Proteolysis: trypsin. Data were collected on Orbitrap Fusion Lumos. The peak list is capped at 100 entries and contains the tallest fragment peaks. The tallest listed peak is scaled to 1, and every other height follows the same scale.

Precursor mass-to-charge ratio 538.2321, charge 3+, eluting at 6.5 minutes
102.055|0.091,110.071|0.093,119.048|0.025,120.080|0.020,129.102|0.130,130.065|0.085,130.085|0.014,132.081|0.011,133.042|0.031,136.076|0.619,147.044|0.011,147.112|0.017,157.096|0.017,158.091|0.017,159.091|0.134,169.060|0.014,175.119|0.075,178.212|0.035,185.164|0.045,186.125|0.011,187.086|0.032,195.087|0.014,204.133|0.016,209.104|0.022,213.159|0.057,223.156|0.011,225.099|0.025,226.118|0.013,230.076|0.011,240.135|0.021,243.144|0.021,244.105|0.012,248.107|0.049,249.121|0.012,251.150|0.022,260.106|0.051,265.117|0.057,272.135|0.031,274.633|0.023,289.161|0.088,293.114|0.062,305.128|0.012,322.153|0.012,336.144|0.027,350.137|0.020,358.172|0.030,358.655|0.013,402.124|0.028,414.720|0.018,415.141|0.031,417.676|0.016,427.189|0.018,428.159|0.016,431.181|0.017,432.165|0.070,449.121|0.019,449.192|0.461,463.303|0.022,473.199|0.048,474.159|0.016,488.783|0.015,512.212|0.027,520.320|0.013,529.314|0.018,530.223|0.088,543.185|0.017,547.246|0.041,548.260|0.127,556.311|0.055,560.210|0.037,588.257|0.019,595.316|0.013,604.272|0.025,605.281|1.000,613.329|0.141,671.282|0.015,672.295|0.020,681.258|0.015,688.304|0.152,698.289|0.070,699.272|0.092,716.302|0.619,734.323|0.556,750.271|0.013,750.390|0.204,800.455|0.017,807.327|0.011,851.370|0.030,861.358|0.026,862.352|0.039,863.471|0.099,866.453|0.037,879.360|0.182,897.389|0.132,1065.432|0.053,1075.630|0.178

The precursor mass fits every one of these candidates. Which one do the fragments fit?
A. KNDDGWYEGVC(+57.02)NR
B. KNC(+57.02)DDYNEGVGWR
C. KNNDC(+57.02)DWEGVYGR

A, i.e. KNDDGWYEGVC(+57.02)NR. How many b and y ions does each candidate match? 17 for A, 2 for B and 3 for C.

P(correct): 0.99
What each peak is: 102.06 is immonium E | 129.10 is int(GV-CO) | 133.04 is immonium C(cam) | 136.08 is immonium Y | 157.10 is int(GV) | 158.09 is y1-NH3 | 159.09 is immonium W | 175.12 is y1 | 225.10 is y3 2+ | 226.12 is b2-NH3 | 230.08 is int(ND) | 243.14 is b2 | 244.11 is int(GW) | 260.11 is int(VC(+57.02)) | 265.12 is int(YE-CO) | 272.14 is y2-NH3 | 274.63 is y4 2+ | 289.16 is y2 | 293.11 is int(YE) | 350.14 is b6-NH3 2+ | 358.17 is b3 | 358.66 is b6 2+ | 402.12 is int(NDDG) | 431.18 is b7-H2O 2+ | 432.17 is y3-NH3 | 449.19 is y3 | 473.20 is b4 | 474.16 is int(DDGW) | 512.21 is b5-H2O | 530.22 is b5 | 548.26 is y4 | 588.26 is y5-NH3 | 605.28 is y5 | 688.30 is a6 | 698.29 is b6-H2O | 699.27 is b6-NH3 | 716.30 is b6 | 734.32 is y6 | 851.37 is a7 | 861.36 is b7-H2O | 879.36 is b7 | 897.39 is y7 | 1065.43 is b9